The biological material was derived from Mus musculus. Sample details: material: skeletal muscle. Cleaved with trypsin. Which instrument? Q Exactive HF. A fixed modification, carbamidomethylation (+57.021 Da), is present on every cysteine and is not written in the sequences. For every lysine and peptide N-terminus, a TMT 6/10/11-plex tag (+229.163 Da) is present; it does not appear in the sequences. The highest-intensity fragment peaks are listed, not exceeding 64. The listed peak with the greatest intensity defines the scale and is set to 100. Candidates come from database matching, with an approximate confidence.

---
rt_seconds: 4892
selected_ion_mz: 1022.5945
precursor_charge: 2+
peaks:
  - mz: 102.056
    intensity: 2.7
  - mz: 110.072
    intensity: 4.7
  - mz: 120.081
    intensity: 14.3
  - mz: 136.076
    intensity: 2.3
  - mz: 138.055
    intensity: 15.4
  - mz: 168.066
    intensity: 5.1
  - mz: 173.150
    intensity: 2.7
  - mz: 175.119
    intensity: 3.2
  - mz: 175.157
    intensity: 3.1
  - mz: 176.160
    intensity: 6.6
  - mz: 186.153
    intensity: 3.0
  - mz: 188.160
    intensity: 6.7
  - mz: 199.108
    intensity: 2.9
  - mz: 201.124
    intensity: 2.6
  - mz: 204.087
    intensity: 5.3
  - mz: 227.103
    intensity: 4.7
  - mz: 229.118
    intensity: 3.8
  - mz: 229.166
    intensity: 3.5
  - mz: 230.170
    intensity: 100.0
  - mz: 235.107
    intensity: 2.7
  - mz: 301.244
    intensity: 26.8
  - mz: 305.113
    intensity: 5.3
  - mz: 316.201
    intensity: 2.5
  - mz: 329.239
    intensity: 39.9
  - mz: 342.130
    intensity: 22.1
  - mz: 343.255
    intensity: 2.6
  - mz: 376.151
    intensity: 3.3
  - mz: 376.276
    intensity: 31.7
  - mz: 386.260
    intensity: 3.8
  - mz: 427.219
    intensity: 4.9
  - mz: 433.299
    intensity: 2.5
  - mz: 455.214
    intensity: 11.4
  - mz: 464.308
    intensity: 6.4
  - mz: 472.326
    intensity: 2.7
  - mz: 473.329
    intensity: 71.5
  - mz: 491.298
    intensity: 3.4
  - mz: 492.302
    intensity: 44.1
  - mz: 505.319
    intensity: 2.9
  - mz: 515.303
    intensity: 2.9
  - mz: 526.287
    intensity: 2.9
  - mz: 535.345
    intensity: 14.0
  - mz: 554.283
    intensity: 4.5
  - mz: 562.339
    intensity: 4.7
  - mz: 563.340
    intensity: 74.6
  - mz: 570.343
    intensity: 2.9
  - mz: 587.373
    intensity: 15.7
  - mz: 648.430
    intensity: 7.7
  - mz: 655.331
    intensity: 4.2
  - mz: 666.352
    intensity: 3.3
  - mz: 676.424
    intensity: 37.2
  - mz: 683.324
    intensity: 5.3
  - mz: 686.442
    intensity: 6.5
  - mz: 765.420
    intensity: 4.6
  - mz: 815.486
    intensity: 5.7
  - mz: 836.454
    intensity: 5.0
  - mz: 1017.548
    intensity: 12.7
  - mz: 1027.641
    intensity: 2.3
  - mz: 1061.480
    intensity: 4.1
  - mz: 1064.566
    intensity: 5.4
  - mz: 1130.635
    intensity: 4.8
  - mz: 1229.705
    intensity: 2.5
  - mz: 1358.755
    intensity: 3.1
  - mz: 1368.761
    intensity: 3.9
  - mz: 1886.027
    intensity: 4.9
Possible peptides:
- VYALPEDLVEVNPK (99%)
Mods: only the fixed ones
Calculated monoisotopic mass: 2043.1658 Da
Error: +4.2 ppm
Species: Mus musculus
Observed mass: 2043.174 Da
Identified fragments: immonium E = 102.06; immonium Y = 136.08; int PE-28 = 199.11; int DL-28 = 201.12; int PE = 227.10; int DL = 229.12; intact tag = 230.17; int YA = 235.11; a1 = 301.24; b1 = 329.24; int PED = 342.13; y1 = 376.28; int LPED = 455.21; a2 = 464.31; y2 = 473.33; b2 = 492.30; y7-18^2+ = 505.32; a3 = 535.35; int PEDLV = 554.28; b3 = 563.34; y3-17 = 570.34; y3 = 587.37; a4 = 648.43; b4 = 676.42; int PEDLVE = 683.32; y4 = 686.44; y5 = 815.49; b7 = 1017.55; y7 = 1027.64; b8 = 1130.64; b9 = 1229.71; b10 = 1358.76; y10 = 1368.76